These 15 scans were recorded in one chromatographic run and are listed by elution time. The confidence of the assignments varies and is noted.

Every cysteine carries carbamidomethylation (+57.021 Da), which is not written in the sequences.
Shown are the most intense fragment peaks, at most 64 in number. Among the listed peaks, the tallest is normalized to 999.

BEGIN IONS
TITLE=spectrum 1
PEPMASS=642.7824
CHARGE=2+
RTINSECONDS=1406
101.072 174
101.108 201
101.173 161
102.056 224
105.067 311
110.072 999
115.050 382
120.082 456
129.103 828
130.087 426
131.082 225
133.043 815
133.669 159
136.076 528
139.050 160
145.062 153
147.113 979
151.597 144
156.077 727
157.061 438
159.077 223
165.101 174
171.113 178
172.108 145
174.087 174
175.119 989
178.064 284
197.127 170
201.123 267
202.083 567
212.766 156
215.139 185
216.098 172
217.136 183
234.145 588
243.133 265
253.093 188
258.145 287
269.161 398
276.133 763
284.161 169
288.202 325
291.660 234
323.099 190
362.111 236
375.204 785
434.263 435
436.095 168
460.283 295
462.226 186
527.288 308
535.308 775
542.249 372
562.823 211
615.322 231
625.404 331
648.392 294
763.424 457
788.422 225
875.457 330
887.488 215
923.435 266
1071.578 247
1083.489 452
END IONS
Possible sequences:
  SNCCDITSLSK (very strong, 99%)
Formula: C49H85N15O21S2; Mass error: +1.3 ppm
Assigned peaks: y1 at 147.11, y2 at 234.15, y4 at 434.26, y5 at 535.31, y6 at 648.39, y7 at 763.42, y8 at 923.44, y8^2 at 462.23, y9 at 1083.49, y9^2 at 542.25, b2 at 202.08, b3 at 362.11, y1-H2O at 129.10, y1-NH3 at 130.09, a2 at 174.09, internal CCD at 436.10, K immonium at 101.11, C(cam) immonium at 133.04

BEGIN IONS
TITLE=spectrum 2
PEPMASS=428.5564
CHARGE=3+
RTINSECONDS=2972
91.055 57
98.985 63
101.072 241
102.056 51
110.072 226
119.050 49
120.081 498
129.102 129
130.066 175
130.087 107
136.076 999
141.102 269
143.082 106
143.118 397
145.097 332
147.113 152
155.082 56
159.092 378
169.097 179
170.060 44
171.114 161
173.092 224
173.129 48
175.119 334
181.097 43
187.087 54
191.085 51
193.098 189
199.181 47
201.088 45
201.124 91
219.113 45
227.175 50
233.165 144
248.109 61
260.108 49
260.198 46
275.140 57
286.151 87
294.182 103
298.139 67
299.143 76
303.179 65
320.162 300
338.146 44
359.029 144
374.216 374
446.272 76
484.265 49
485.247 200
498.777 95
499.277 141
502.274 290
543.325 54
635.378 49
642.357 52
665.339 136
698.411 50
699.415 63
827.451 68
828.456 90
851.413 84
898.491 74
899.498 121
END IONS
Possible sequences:
  TAFIWYQAQR (very strong, 99%)
Formula: C61H86N16O15; Mass error: +1.2 ppm
Assigned peaks: y1 at 175.12, y2 at 303.18, y3 at 374.22, y4 at 502.27, y5 at 665.34, y6 at 851.41, b2 at 173.09, b3 at 320.16, y2-NH3 at 286.15, y4-H2O at 484.27, y4-NH3 at 485.25, b2-H2O at 155.08, a2 at 145.10, internal AF at 219.11, Q immonium at 101.07, F immonium at 120.08, Y immonium at 136.08, W immonium at 159.09

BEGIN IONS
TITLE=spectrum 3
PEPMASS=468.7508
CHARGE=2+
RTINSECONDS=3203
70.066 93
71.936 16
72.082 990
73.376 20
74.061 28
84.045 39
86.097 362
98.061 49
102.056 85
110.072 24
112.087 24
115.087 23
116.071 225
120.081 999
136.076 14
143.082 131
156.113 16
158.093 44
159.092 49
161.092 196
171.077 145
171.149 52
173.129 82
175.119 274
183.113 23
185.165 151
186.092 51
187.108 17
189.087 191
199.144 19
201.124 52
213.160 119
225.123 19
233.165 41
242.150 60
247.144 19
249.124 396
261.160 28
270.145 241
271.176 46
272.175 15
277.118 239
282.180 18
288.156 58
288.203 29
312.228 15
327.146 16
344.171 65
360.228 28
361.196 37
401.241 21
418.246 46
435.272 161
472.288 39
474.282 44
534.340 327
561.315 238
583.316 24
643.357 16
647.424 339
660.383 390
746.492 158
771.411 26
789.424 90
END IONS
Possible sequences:
  FEVSLWR (very strong, 99%)
Formula: C45H65N11O11; Mass error: +0.6 ppm
Assigned peaks: y1 at 175.12, y2 at 361.20, y3 at 474.28, y4 at 561.32, y5 at 660.38, y6 at 789.42, b2 at 277.12, y1-NH3 at 158.09, y2-NH3 at 344.17, y5-NH3 at 643.36, y6-H2O at 771.41, a2 at 249.12, internal SL-CO at 173.13, internal SL-H2O at 183.11, internal VS at 187.11, internal SL at 201.12, V immonium at 72.08, E-H2O immonium at 84.05, L/I immonium at 86.10, E immonium at 102.06, R-NH3 immonium at 112.09, F immonium at 120.08, W immonium at 159.09
Apparently also in the isolation window: STVLVFLR (2+, m/z 467.79): b2 at 189.09, b3 at 288.16, y2 at 288.20, b4 at 401.24, y3 at 435.27, y4 at 534.34, y5 at 647.42, y6 at 746.49

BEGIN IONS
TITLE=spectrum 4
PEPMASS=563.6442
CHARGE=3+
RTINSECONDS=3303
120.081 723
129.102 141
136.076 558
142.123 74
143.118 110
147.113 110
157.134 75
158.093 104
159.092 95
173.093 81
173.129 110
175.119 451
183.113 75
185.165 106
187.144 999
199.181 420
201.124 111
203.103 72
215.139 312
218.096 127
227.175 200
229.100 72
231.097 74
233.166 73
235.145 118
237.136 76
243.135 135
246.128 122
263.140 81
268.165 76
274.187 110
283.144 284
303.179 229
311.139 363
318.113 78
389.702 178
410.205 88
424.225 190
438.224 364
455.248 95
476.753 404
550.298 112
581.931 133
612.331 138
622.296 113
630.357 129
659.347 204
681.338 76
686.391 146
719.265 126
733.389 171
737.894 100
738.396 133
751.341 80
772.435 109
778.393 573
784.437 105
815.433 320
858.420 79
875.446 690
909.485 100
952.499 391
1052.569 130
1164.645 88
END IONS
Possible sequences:
  TLFYLVHENGNILR (strong, 90%)
Formula: C78H121N21O21; Mass error: +3.7 ppm
Assigned peaks: y1 at 175.12, y6 at 686.39, y7 at 815.43, y8 at 952.50, y8^2 at 476.75, y10 at 1164.65, y12^2 at 737.89, b2 at 215.14, y1-NH3 at 158.09, a2 at 187.14, internal LFY at 424.23, F immonium at 120.08, Y immonium at 136.08, y12^2 isotope at 738.40

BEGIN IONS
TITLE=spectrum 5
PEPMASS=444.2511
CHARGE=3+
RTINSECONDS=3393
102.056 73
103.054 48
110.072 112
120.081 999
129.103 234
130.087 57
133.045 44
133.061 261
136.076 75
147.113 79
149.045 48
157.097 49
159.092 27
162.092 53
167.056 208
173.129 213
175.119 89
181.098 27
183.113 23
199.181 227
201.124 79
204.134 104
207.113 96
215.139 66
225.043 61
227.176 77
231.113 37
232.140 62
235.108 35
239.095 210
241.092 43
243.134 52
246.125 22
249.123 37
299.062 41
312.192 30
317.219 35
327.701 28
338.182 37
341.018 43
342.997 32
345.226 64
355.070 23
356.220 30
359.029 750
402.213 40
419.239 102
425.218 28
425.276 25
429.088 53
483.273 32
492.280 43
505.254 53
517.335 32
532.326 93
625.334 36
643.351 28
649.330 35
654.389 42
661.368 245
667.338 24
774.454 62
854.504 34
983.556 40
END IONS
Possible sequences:
  FSIESIHSIIGK (very strong, 99%)
Formula: C61H99N15O18; Mass error: +1.7 ppm
Assigned peaks: y1 at 147.11, y2 at 204.13, y3 at 317.22, y5 at 517.34, y6 at 654.39, y6^2 at 327.70, y8 at 854.50, y9 at 983.56, y9^2 at 492.28, b2 at 235.11, y1-H2O at 129.10, y1-NH3 at 130.09, y9-H2O^2 at 483.27, a2 at 207.11, internal SIH at 338.18, E immonium at 102.06, H immonium at 110.07, F immonium at 120.08

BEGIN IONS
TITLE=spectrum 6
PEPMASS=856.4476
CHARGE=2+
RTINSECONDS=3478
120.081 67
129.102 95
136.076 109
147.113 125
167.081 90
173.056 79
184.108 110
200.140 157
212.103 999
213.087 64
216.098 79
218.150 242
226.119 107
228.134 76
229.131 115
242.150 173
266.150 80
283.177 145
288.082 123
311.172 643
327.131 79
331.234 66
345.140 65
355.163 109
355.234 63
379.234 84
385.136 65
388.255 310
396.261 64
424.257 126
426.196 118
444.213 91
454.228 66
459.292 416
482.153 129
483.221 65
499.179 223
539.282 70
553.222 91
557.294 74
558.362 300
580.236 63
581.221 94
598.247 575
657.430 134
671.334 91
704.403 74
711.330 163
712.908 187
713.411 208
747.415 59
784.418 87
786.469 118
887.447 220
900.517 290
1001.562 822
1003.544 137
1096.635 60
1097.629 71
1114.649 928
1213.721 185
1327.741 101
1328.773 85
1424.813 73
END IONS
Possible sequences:
  DGDPNVLTNEVVAGIAK (very strong, 99%)
Formula: C73H122N20O27; Mass error: +1.1 ppm
Assigned peaks: y1 at 147.11, y2 at 218.15, y3 at 331.23, y4 at 388.26, y5 at 459.29, y6 at 558.36, y7 at 657.43, y8 at 786.47, y9 at 900.52, y10 at 1001.56, y11 at 1114.65, y12 at 1213.72, y14 at 1424.81, y14^2 at 712.91, b2 at 173.06, b3 at 288.08, b4 at 385.14, b5 at 499.18, b6 at 598.25, b7 at 711.33, y1-H2O at 129.10, y2-H2O at 200.14, y11-H2O at 1096.64, y11-NH3 at 1097.63, y14-NH3^2 at 704.40, b5-NH3 at 482.15, b6-H2O at 580.24, b6-NH3 at 581.22, internal PN-CO at 184.11, internal PN at 212.10, internal DP at 213.09, internal TN at 216.10, internal VAG at 228.13, internal AGI at 242.15, internal PNV at 311.17, internal DPN at 327.13, internal TNE at 345.14, internal PNVL at 424.26, internal DPNV at 426.20, y14^2 isotope at 713.41

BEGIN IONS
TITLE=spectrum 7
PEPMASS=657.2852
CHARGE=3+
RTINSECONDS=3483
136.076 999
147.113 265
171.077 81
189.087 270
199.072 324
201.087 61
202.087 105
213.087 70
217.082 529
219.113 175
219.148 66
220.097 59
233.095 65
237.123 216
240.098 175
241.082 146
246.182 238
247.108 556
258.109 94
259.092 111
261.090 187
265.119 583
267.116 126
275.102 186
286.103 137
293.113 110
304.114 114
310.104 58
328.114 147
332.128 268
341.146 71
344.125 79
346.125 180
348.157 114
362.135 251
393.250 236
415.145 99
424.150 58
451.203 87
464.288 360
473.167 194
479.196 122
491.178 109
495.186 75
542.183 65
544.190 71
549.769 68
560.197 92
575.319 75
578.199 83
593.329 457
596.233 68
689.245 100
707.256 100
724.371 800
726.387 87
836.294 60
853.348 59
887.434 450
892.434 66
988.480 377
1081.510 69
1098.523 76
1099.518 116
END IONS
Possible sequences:
  EYSESEEQTYMEAFVK (very strong, 99%)
Formula: C86H124N18O33S; Mass error: +2.0 ppm
Assigned peaks: y1 at 147.11, y2 at 246.18, y3 at 393.25, y4 at 464.29, y5 at 593.33, y6 at 724.37, y7 at 887.43, y8 at 988.48, b2 at 293.11, y5-H2O at 575.32, y9-H2O at 1098.52, y9-NH3 at 1099.52, y9-H2O^2 at 549.77, b2-H2O at 275.10, b3-H2O at 362.14, b4-H2O at 491.18, b6-H2O at 707.26, b7-H2O at 836.29, a2 at 265.12, internal SE-CO at 189.09, internal SE-H2O at 199.07, internal EA at 201.09, internal SE at 217.08, internal AF at 219.11, internal ME-CO at 233.10, internal EQ-H2O at 240.10, internal EE-H2O at 241.08, internal EQ at 258.11, internal EE at 259.09, internal ME at 261.09, internal SES-H2O at 286.10, internal SES at 304.11, internal ESE-H2O at 328.11, internal MEA at 332.13, internal ESE at 346.13, internal EAF at 348.16, internal MEAF at 479.20, Y immonium at 136.08

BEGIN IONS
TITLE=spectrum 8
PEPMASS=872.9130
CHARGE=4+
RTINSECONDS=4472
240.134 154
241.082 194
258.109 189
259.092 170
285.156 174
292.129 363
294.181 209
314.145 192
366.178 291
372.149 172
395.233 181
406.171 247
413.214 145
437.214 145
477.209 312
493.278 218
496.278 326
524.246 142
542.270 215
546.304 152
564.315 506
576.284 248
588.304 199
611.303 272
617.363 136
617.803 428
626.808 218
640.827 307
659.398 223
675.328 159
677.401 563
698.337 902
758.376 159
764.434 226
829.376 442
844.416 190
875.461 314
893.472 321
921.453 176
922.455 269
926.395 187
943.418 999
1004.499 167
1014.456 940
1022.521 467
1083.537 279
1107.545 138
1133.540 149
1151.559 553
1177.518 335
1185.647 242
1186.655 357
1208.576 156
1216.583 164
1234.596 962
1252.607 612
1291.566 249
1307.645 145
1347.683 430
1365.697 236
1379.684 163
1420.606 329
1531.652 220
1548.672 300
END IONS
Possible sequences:
  EIIHAISEEETIYQNAVQENYANMSDTTFK (very strong, 99%)
Formula: C151H230N38O55S; Mass error: +4.0 ppm
Assigned peaks: y2 at 294.18, y3 at 395.23, y4 at 496.28, y5 at 611.30, y6 at 698.34, y7 at 829.38, y8 at 943.42, y9 at 1014.46, y10 at 1177.52, y11 at 1291.57, y12 at 1420.61, y13 at 1548.67, b4 at 493.28, b5 at 564.32, b6 at 677.40, b7 at 764.43, b8 at 893.47, b9 at 1022.52, b10 at 1151.56, b10^2 at 576.28, b11 at 1252.61, b11^2 at 626.81, b12 at 1365.70, b16^2 at 921.45, y8-NH3 at 926.40, y13-NH3 at 1531.65, b5-H2O at 546.30, b6-H2O at 659.40, b8-H2O at 875.46, b9-H2O at 1004.50, b10-H2O at 1133.54, b11-H2O at 1234.60, b11-H2O^2 at 617.80, b12-H2O at 1347.68, internal EE-H2O at 241.08, internal QE at 258.11, internal EE at 259.09, internal NAV at 285.16, internal YQ at 292.13, internal QNA at 314.15, internal QEN at 372.15, internal YQN at 406.17, internal QNAV at 413.21, internal YQNA at 477.21

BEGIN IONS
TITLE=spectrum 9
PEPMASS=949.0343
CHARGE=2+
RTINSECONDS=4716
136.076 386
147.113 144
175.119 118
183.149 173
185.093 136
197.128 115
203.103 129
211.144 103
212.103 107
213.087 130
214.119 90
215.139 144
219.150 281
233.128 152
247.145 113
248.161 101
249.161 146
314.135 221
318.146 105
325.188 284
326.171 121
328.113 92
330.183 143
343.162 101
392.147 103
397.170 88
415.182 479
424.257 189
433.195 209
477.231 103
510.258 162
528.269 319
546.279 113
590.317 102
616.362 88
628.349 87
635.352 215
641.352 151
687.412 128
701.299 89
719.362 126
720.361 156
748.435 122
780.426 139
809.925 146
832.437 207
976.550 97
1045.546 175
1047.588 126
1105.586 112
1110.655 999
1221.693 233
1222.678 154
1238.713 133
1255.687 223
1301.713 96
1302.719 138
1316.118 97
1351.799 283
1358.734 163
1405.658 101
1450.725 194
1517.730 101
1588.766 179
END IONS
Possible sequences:
  TTETILQPVVQAGLDALK (strong, 90%)
Formula: C84H145N21O28; Mass error: -1.4 ppm
Assigned peaks: y1 at 147.11, y7 at 687.41, y11 at 1110.66, y12 at 1238.71, y13 at 1351.80, b2 at 203.10, b4 at 433.20, b5 at 546.28, y12-NH3 at 1221.69, b2-H2O at 185.09, b3-H2O at 314.14, b4-H2O at 415.18, b5-H2O at 528.27, b6-H2O at 641.35, internal QPV at 325.19, internal QPVV at 424.26

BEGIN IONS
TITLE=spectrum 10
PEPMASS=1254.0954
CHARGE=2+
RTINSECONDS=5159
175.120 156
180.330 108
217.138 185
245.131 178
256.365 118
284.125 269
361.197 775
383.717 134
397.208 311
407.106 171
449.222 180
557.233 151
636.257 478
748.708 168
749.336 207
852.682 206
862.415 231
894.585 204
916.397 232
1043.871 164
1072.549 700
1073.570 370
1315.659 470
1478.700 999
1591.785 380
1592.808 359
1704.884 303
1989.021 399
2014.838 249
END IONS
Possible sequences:
  IMDCPADLIYNEPLLICDWR (very strong, 99%)
Formula: C111H171N27O33S3; Mass error: +2.7 ppm
Assigned peaks: y1 at 175.12, y2 at 361.20, y4 at 636.26, y5 at 749.34, y6 at 862.42, y8 at 1072.55, y10 at 1315.66, y11 at 1478.70, y12 at 1591.79, y13 at 1704.88, b2 at 245.13, b8 at 916.40, a2 at 217.14, internal PAD at 284.13, internal PADL at 397.21, internal MDC at 407.11

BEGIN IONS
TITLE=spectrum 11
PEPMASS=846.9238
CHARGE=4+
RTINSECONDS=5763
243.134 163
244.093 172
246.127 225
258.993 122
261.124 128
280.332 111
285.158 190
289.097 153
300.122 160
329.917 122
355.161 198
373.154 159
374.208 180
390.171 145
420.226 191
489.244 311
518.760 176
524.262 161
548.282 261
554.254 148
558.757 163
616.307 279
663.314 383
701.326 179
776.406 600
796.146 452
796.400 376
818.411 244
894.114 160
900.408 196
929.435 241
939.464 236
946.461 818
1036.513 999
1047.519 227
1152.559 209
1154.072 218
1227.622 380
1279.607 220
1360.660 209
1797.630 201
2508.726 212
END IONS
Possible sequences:
  VSIEQNFQPLYNQFVNAIENPYLDQCIK (strong, 90%)
Formula: C153H230N38O47S; Mass error: +4.9 ppm
Assigned peaks: y3 at 420.23, y4 at 548.28, y5 at 663.31, y6 at 776.41, y7 at 939.46, y8 at 1036.51, y8^2 at 518.76, y10 at 1279.61, b7 at 818.41, b8 at 946.46, b8-NH3 at 929.44, internal IE at 243.13, internal EN at 244.09, internal PY at 261.12, internal VNA at 285.16, internal QC at 289.10, internal PLY at 374.21, internal NQFV at 489.24, internal PLYNQ at 616.31

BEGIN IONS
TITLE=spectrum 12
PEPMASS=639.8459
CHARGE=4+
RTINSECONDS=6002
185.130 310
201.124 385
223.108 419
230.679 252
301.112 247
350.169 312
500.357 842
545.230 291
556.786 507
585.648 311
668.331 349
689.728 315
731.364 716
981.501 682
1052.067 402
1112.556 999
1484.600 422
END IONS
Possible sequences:
  TVGNEIALALLSYVMGVDNAHQLK (weak, 60%)
  something else (weak, 40%)
Assigned peaks: y10 at 1112.56, y10^2 at 556.79, y13^2 at 731.36, b2 at 201.12, b7-NH3 at 668.33, internal IA at 185.13

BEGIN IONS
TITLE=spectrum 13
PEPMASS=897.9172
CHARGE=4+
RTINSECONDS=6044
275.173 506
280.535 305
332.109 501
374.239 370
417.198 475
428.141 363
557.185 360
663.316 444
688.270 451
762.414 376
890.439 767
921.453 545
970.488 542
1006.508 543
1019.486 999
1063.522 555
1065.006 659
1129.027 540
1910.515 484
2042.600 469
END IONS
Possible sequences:
  ENSDEITSLDEVMDAVGEHLQASVENLCEVGAK (strong, 90%)
Formula: C147H238N40O60S2; Mass error: +4.3 ppm
Assigned peaks: y3 at 275.17, y4 at 374.24, y6 at 663.32, y8 at 890.44, y9 at 1019.49, y18^2 at 970.49, y20^2 at 1063.52, y21^2 at 1129.03, b6 at 688.27, b4-H2O at 428.14, b5-H2O at 557.19, internal SDE at 332.11, internal TSLD at 417.20

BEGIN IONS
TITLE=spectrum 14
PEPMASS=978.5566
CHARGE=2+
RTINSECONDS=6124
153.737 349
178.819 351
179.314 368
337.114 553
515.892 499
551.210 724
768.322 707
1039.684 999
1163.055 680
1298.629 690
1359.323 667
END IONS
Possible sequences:
  SADNYGPVIPEILLTILK (weak, 60%)
  something else (weak, 40%)
Assigned peaks: y9 at 1039.68, b5 at 551.21

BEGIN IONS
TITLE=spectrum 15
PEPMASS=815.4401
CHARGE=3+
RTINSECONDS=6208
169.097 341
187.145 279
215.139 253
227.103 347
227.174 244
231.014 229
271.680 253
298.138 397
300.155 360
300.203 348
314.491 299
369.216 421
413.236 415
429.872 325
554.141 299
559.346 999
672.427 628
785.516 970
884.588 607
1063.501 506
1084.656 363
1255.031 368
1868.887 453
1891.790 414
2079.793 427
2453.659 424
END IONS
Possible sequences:
  LSPAPFYADTPEAAEVLLADLLK (strong, 90%)
Formula: C114H178N24O35; Mass error: +4.0 ppm
Assigned peaks: y3^2 at 187.15, y5 at 559.35, y6 at 672.43, y7 at 785.52, y8 at 884.59, y10 at 1084.66, b4 at 369.22, b10 at 1063.50, internal PA at 169.10, internal PE at 227.10, internal LL at 227.17, internal PEA at 298.14, internal AEV at 300.16

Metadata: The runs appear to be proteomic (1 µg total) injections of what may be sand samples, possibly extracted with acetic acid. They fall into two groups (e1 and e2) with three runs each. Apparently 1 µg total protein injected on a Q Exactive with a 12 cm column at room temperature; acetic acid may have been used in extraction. Protein cleavage by trypsin. Spectra were acquired by HCD fragmentation.